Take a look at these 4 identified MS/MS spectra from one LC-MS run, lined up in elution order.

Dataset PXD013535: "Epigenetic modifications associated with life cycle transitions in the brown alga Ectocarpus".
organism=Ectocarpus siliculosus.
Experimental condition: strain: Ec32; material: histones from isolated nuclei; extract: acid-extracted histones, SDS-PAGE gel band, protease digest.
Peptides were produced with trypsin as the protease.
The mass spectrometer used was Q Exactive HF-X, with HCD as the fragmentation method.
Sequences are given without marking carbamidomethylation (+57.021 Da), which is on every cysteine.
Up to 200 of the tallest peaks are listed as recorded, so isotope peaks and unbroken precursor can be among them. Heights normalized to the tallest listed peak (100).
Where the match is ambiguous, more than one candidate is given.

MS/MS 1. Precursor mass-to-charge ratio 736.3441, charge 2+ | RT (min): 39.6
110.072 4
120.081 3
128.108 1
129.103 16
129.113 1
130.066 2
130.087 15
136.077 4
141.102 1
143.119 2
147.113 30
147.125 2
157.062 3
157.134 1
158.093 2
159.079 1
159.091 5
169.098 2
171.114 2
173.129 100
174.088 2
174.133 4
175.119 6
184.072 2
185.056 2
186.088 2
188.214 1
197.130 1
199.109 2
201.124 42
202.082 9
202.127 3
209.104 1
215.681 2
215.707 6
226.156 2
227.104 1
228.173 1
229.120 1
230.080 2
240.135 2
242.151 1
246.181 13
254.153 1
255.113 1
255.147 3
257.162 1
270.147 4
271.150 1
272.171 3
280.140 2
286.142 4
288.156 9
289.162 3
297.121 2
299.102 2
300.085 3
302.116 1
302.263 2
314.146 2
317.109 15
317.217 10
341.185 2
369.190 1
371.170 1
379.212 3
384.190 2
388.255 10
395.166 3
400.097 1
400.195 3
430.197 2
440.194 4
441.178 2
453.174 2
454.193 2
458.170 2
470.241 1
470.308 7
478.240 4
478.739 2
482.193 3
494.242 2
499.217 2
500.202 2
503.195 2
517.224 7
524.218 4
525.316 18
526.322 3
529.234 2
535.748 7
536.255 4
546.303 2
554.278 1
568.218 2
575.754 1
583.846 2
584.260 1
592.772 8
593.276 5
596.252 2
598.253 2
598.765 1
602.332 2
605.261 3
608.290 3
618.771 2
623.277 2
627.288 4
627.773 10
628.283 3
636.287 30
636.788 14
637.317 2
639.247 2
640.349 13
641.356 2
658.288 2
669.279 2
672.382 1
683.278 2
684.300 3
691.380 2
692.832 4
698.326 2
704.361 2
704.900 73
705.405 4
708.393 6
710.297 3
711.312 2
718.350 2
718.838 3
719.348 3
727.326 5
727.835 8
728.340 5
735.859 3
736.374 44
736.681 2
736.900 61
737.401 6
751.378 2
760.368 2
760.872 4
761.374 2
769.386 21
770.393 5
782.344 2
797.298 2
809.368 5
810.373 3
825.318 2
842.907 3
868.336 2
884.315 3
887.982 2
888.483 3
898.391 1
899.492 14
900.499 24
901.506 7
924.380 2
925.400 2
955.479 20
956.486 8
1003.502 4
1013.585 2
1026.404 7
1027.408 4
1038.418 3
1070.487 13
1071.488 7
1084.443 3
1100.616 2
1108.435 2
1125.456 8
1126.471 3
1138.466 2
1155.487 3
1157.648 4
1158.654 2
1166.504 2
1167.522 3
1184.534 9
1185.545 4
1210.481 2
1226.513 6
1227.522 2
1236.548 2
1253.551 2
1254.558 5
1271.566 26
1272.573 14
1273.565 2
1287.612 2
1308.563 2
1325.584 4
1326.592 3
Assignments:
147.113: y1 +K
246.181: y2 +V
317.217: y3 +A
388.255: y4 +A
525.316: y5 +H
640.349: y6 +D
769.386: y7 +E
955.479: y8 +W
478.240: y8 2+
1070.487: y9 +D
535.748: y9 2+
1184.534: y10 +N
592.772: y10 2+
1271.566: y11 +S
636.287: y11 2+
692.832: y12 2+ +L
201.124: b2 +SL
288.156: b3 +S
517.224: b5 +ND
1084.443: b9
1155.487: b10 +A
1226.513: b11 +A
1325.584: b12 +V
129.103: y1-H2O
130.087: y1-NH3
228.173: y2-H2O
751.378: y7-H2O
1166.504: y10-H2O
1167.522: y10-NH3
584.260: y10-NH3 2+
1253.551: y11-H2O
1254.558: y11-NH3
627.288: y11-H2O 2+
627.773: y11-NH3 2+
270.147: b3-H2O
384.190: b4-H2O
499.217: b5-H2O
500.202: b5-NH3
1138.466: b10-NH3
1308.563: b12-NH3
173.129: a2
727.326: parent-H2O 2+
727.835: parent-NH3 2+
143.119: internal-AV-CO
171.114: internal-AV
174.088: internal-SN-CO
184.072: internal-SN-H2O
202.082: internal-SN
209.104: internal-HA
230.080: internal-ND
242.151: internal-AAV
280.140: internal-HAA
299.102: internal-SND-H2O
302.116: internal-DW
317.109: internal-SND
379.212: internal-HAAV
395.166: internal-DHAA
430.197: internal-LSND
453.174: internal-EDHA
568.218: internal-WEDH
110.072: imm(H)
159.091: imm(W)
174.133: a2 iso1
202.127: b2 iso1
271.150: b3-H2O iso1
289.162: b3 iso1
478.739: y8 2+ iso1
526.322: y5 iso1
536.255: y9 2+ iso1
593.276: y10 2+ iso1
636.788: y11 2+ iso1
641.356: y6 iso1
728.340: parent-NH3 2+ iso1
770.393: y7 iso1
956.486: y8 iso1
1071.488: y9 iso1
1185.545: y10 iso1
1227.522: b11 iso1
1272.573: y11 iso1
1273.565: y11 iso2
1326.592: b12 iso1
Candidate: SLSNDWEDHAAVK
Confidence: confident
Other contenders: none
Formula: C63H94N18O23
Mass error: -0.2 ppm
Cleavages seen: 12 of 12
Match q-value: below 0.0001
Protein match: Heat shock protein 90 (HSP2, D7FJU9)
Organism: Ectocarpus siliculosus
Residues the ladder does not order: none

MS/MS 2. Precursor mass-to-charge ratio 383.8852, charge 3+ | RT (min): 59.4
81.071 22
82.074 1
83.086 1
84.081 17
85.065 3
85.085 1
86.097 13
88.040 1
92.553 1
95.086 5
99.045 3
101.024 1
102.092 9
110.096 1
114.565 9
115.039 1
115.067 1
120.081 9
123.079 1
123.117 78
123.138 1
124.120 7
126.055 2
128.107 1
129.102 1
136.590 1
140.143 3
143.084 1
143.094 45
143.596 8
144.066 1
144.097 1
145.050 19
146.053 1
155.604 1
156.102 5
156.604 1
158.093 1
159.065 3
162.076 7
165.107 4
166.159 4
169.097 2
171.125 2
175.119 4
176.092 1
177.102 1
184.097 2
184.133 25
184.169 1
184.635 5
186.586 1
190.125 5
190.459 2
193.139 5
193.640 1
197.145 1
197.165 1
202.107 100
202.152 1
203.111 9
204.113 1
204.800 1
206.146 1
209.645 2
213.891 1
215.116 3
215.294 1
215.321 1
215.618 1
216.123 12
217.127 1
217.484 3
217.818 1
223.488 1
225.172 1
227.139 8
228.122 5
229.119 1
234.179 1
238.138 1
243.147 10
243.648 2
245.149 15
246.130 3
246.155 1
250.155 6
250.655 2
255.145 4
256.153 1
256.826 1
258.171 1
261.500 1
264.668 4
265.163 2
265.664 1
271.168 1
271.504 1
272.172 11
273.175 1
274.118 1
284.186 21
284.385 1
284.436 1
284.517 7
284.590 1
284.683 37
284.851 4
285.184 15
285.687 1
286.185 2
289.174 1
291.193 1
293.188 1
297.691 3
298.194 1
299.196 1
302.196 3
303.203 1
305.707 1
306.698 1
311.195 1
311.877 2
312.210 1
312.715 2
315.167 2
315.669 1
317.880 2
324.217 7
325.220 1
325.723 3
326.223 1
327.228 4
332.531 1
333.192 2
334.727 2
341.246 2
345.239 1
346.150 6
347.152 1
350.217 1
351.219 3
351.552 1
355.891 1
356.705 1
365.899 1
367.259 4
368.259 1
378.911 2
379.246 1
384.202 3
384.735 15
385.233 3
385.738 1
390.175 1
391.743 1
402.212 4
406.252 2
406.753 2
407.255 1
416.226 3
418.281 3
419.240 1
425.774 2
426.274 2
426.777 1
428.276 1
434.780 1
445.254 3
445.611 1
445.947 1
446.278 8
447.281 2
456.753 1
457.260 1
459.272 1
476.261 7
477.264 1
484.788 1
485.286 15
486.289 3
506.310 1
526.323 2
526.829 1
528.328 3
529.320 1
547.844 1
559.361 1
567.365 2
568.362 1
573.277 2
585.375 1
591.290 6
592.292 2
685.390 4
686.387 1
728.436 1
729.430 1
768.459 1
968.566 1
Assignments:
175.119: y1 +R
272.172: y2 +P
136.590: y2 2+
419.240: y3 +F
476.261: y4 +G
591.290: y5 +D
333.192: b3 +KGF
446.278: b4 +I
559.361: b5 +L
158.093: y1-NH3
255.145: y2-NH3
402.212: y3-NH3
573.277: y5-H2O
169.097: b2-NH3
418.281: a4
84.081: imm(K-NH3)
86.097: imm(L/I)
88.040: imm(D)
120.081: imm(F)
85.085: imm(K-NH3) iso1
273.175: y2 iso1
447.281: b4 iso1
477.264: y4 iso1
592.292: y5 iso1
Candidate: KGFILDGFPR
Confidence: probable
Other contenders: none
Formula: C55H84N14O13
Mass error: -0.4 ppm
Cleavages seen: 7 of 9
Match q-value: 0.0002
Protein match: Adenylate kinase (adenylate, D7FV44)
Organism: Ectocarpus siliculosus
Residues the ladder does not order: K1-F3

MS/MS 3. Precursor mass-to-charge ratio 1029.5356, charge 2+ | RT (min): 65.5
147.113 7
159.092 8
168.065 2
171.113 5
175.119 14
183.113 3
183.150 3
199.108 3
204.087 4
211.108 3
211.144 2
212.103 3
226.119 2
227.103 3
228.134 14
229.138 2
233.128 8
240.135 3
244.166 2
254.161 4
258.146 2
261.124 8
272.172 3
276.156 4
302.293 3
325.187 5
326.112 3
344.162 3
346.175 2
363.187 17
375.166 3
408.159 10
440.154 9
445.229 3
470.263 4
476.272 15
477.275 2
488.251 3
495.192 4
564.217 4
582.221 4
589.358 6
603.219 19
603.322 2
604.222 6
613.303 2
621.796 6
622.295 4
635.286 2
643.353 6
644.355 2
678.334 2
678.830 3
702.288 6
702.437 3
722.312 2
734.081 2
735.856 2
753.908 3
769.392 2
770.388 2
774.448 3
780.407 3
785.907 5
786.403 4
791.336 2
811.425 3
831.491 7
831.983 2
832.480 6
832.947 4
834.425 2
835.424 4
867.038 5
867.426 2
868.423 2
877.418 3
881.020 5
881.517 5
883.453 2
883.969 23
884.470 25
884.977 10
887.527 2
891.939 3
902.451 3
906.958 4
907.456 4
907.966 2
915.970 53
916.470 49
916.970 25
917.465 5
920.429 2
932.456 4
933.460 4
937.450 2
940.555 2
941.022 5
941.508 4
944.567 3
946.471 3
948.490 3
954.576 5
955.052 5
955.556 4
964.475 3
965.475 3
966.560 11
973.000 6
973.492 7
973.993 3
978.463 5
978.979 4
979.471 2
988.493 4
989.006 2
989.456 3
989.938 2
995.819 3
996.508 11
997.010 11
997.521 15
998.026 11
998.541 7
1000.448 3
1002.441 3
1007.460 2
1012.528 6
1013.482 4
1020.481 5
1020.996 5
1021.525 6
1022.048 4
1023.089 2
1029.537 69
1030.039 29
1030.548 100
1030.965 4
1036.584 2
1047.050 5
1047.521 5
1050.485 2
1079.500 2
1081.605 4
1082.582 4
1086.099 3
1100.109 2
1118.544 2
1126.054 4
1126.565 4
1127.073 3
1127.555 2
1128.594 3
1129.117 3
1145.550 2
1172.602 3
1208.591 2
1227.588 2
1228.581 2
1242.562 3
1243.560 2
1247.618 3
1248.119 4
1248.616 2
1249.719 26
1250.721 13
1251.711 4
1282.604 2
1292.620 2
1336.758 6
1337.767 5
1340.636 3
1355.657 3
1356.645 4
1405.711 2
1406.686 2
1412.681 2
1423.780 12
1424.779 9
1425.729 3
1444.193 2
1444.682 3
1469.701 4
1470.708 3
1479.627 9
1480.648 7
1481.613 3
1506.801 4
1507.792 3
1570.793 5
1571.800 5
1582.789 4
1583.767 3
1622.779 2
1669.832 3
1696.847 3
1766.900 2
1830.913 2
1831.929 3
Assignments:
147.113: y1 +K
276.156: y2 +E
363.187: y3 +S
476.272: y4 +L
589.358: y5 +I
702.437: y6 +L
831.491: y7 +E
944.567: y8 +I
1081.605: y9 +H
1249.719: y11 +PA
1336.758: y12 +S
1423.780: y13 +S
1570.793: y14 +M(ox)
785.907: y14 2+
1830.913: y16 +PY
915.970: y16 2+
973.000: y17 2+ +N
228.134: b2 +IN
325.187: b3 +P
488.251: b4 +Y
635.286: b5 +M(ox)
722.312: b6 +S
1227.588: b11
1356.645: b12 +E
678.830: b12 2+
1469.701: b13 +L
1582.789: b14 +I
258.146: y2-H2O
753.908: y14-CH4SO 2+
883.969: y16-CH4SO 2+
906.958: y16-H2O 2+
964.475: y17-NH3 2+
211.108: b2-NH3
791.336: b7-H2O
1292.620: b12-CH4SO
1405.711: b13-CH4SO
883.453: b16-NH3 2+
1029.537: parent 2+
375.166: internal-NPY
408.159: internal-PYM(ox)
495.192: internal-PYM(ox)S
582.221: internal-PYM(ox)SS
229.138: b2 iso1
477.275: y4 iso1
786.403: y14 2+ iso1
884.470: y16-CH4SO 2+ iso1
884.977: y16-CH4SO 2+ iso2
907.456: y16-H2O 2+ iso1
916.470: y16 2+ iso1
916.970: y16 2+ iso2
917.465: y16 2+ iso3
1030.039: parent 2+ iso1
1228.581: b11 iso1
1250.721: y11 iso1
1337.767: y12 iso1
1424.779: y13 iso1
1470.708: b13 iso1
1571.800: y14 iso1
1831.929: y16 iso1
Candidate: INPYM(ox)SSPAHIELILSEK
Confidence: confident
Other contenders: none
Formula: C92H148N22O29S
Mass error: +3.1 ppm
Cleavages seen: 16 of 17
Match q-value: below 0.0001
Protein match: 60S ribosomal protein L17 (Esi_0263_0041, D7FU31)
Organism: Ectocarpus siliculosus
Residues the ladder does not order: P8-A9

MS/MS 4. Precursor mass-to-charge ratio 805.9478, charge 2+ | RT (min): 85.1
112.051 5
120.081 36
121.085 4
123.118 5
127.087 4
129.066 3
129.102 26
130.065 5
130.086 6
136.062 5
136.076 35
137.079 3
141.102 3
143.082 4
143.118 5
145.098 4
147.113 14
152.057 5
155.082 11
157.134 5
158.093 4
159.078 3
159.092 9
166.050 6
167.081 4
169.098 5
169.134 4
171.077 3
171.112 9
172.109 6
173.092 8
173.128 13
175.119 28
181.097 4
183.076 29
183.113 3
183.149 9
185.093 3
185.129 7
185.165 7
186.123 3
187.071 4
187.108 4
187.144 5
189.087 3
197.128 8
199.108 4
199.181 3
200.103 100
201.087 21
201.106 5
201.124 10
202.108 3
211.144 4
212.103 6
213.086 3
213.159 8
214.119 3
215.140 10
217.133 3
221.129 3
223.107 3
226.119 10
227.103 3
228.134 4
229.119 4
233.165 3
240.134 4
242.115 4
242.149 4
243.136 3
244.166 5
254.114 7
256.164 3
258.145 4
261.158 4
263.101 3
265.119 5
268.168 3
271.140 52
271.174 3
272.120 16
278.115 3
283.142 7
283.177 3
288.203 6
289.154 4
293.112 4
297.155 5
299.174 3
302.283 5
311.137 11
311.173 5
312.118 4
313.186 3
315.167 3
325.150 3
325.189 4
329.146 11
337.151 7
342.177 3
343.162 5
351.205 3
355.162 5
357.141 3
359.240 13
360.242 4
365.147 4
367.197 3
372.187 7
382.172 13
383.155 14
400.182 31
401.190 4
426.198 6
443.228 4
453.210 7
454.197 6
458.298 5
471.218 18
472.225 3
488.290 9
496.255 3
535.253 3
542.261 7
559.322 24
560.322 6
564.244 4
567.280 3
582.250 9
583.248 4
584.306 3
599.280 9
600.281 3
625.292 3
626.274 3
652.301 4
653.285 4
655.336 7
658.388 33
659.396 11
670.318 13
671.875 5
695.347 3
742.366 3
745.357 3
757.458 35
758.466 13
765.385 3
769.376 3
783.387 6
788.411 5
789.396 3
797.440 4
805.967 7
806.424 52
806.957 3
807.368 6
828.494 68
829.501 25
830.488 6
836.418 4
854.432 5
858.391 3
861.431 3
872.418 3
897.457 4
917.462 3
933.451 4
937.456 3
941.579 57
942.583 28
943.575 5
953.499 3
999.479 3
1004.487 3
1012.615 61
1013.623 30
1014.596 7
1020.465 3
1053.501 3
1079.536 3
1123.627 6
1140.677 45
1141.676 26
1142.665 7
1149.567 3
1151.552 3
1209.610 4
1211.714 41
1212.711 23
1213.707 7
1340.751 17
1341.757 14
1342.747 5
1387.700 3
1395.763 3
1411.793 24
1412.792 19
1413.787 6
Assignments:
175.119: y1 +R
288.203: y2 +L
359.240: y3 +A
559.322: y5 +AE
658.388: y6 +V
757.458: y7 +V
828.494: y8 +A
941.579: y9 +L
1012.615: y10 +A
1140.677: y11 +Q
1211.714: y12 +A
1340.751: y13 +E
1411.793: y14 +A
200.103: b2 +AQ
271.140: b3 +A
400.182: b4 +E
471.218: b5 +A
599.280: b6 +Q
670.318: b7 +A
854.432: b9 +LA
953.499: b10 +V
158.093: y1-NH3
271.174: y2-NH3
183.076: b2-NH3
254.114: b3-NH3
382.172: b4-H2O
383.155: b4-NH3
453.210: b5-H2O
454.197: b5-NH3
582.250: b6-NH3
652.301: b7-H2O
653.285: b7-NH3
765.385: b8-H2O
836.418: b9-H2O
172.109: a2
372.187: a4
443.228: a5
797.440: parent-NH3 2+
143.118: internal-AV-CO
157.134: internal-AL-CO
171.112: internal-AV
173.092: internal-AE-CO
185.129: internal-AL
201.087: internal-AE
256.164: internal-ALA
311.137: internal-QAE-H2O
313.186: internal-QAL
329.146: internal-QAE
201.106: b2 iso1
360.242: y3 iso1
472.225: b5 iso1
560.322: y5 iso1
583.248: b6-NH3 iso1
600.281: b6 iso1
659.396: y6 iso1
758.466: y7 iso1
829.501: y8 iso1
942.583: y9 iso1
1013.623: y10 iso1
1141.676: y11 iso1
1212.711: y12 iso1
1213.707: y12 iso2
1341.757: y13 iso1
1412.792: y14 iso1
1413.787: y14 iso2
Candidate: AQAEAQALAVVAEALR
Confidence: confident
Other contenders: none
Formula: C69H119N21O23
Mass error: +1.4 ppm
Cleavages seen: 13 of 15
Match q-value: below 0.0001
Protein match: Band 7 domain-containing protein (Esi_0224_0002, D8LIQ8)
Organism: Ectocarpus siliculosus
Residues the ladder does not order: A1-Q2, A12-E13